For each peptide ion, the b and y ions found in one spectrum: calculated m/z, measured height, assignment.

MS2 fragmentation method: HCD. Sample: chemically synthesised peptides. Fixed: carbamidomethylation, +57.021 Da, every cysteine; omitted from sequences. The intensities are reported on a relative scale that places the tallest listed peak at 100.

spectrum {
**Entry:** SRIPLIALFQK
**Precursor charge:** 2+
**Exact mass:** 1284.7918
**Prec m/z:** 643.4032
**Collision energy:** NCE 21
m/e,Intensity,label
147.11,61.0,y1
244.14,29.0,b2
275.17,66.0,y2
357.22,21.0,b3
376.24,17.0,b7 2+
422.24,61.0,y3
432.79,28.0,b8 2+
506.32,39.0,b9 2+
535.32,39.0,y4
567.36,11.0,b5
570.35,23.0,b10 2+
606.36,41.0,y5
680.45,65.0,b6
719.45,13.0,y6
751.48,45.0,b7
864.57,100.0,b8
929.58,32.0,y8
1011.63,74.0,b9
1042.67,32.0,y9
1139.69,75.0,b10
}

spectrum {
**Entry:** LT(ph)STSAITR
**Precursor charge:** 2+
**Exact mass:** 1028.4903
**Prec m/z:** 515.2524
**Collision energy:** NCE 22
m/e,Intensity,label
175.12,6.0,y1
276.17,18.0,y2
295.11,39.0,b2
368.20,4.0,y7 2+
382.14,2.0,b3
389.25,13.0,y3
458.71,1.0,y8 2+
460.29,17.0,y4
483.19,6.0,b4
547.32,33.0,y5
570.22,2.0,b5
641.25,1.0,b6
648.37,29.0,y6
735.40,100.0,y7
754.34,1.0,b7
916.41,23.0,y8
}

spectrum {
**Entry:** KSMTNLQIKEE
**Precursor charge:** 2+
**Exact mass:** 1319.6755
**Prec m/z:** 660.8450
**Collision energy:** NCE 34
m/e,Intensity,label
148.06,23.1,y1
216.13,19.2,b2
277.10,15.4,y2
338.18,7.7,b6 2+
347.17,7.7,b3
405.20,100.0,y3
448.22,7.7,b4
518.28,26.9,y4
562.27,19.2,b5
587.32,38.5,b10 2+
646.34,11.5,y5
675.35,30.8,b6
759.42,7.7,y6
803.41,46.2,b7
873.47,7.7,y7
916.49,46.2,b8
974.52,7.7,y8
1044.59,7.7,b9
1105.56,7.7,y9
1192.59,15.4,y10
}

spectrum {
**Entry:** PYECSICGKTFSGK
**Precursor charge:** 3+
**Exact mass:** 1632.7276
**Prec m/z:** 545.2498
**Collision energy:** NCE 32
m/e,Intensity,label
147.11,30.0,y1
204.13,34.0,y2
261.12,55.0,b2
270.14,2.0,y5 2+
291.17,43.0,y3
334.19,2.0,y6 2+
362.70,6.0,y7 2+
390.17,40.0,b3
438.23,26.0,y4
442.72,35.0,y8 2+
499.26,11.0,y9 2+
539.28,56.0,y5
542.78,21.0,y10 2+
550.20,21.0,b4
598.76,3.0,b10 2+
622.79,68.0,y11 2+
637.23,35.0,b5
667.38,12.0,y6
687.31,72.0,y12 2+
715.81,2.0,b12 2+
724.40,71.0,y7
744.32,2.0,b13 2+
750.31,7.0,b6
768.84,75.0,y13 2+
884.43,100.0,y8
910.34,3.0,b7
967.36,2.0,b8
997.51,20.0,y9
1084.55,29.0,y10
1095.46,2.0,b9
1244.58,12.0,y11
}

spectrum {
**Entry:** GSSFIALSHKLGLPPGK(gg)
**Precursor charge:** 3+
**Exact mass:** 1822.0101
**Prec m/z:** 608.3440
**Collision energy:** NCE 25
m/e,Intensity,label
145.06,14.0,b2
232.09,6.0,b3
256.64,11.0,y4 2+
261.16,27.0,y1
318.18,10.0,y2
379.16,13.0,b4
398.24,6.0,y7 2+
415.23,17.0,y3
492.25,13.0,b5
512.28,73.0,y4
530.82,8.0,y9 2+
571.32,14.0,b11 2+
574.33,19.0,y10 2+
630.87,15.0,y11 2+
656.37,21.0,b13 2+
666.39,100.0,y12 2+
704.90,10.0,b14 2+
722.94,85.0,y13 2+
753.43,15.0,b15 2+
781.94,30.0,b16 2+
796.47,54.0,y14 2+
839.99,85.0,y15 2+
1311.74,10.0,b13
}